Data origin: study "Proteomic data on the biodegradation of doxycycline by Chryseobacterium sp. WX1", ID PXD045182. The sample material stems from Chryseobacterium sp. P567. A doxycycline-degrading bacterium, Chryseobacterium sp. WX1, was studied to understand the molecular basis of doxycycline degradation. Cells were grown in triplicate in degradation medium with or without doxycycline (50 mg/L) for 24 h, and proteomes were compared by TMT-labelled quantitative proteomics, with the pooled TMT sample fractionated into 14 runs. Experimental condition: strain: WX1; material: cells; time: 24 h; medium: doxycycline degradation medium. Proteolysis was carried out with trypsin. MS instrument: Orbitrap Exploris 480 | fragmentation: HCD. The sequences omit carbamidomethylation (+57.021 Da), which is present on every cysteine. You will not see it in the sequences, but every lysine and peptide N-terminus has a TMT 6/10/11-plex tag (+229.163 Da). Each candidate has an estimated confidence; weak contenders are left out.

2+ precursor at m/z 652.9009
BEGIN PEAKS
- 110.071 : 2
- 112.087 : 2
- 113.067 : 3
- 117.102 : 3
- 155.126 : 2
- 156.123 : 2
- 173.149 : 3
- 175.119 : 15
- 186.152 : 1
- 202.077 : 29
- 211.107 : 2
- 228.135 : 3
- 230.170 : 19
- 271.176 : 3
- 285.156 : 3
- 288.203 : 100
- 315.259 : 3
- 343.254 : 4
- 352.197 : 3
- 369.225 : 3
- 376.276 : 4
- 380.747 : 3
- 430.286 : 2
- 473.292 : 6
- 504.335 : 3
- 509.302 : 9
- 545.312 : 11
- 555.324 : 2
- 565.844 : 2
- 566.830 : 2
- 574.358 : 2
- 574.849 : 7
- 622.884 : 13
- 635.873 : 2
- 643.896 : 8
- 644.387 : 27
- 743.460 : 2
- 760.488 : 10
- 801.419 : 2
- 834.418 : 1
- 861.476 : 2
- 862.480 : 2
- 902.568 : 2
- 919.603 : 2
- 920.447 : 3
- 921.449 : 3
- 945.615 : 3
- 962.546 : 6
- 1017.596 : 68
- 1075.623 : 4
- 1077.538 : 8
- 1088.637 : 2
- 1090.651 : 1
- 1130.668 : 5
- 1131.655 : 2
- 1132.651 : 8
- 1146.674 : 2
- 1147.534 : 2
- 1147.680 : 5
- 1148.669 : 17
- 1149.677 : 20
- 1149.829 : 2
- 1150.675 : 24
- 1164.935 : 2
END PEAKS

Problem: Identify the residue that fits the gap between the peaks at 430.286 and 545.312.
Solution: The distance between the peaks is 115.026, which fits the residue mass of aspartate (D), 115.027.

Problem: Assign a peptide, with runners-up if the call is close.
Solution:
#1 LSDKDIR, very likely

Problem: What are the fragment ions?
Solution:
y1: 175.119
y2: 288.203
y4: 760.488
y4++: 380.747
y6: 962.546
b1: 343.254
b2: 430.286
b3: 545.312
b4: 902.568
b5: 1017.596
b5++: 509.302
b6++: 565.844
y2-NH3: 271.176
y4-NH3: 743.460
a1: 315.259
precursor-H2O++: 643.896
precursor-NH3++: 644.387
DK internal: 473.292
R-NH3 immonium: 112.087
whole tag: 230.170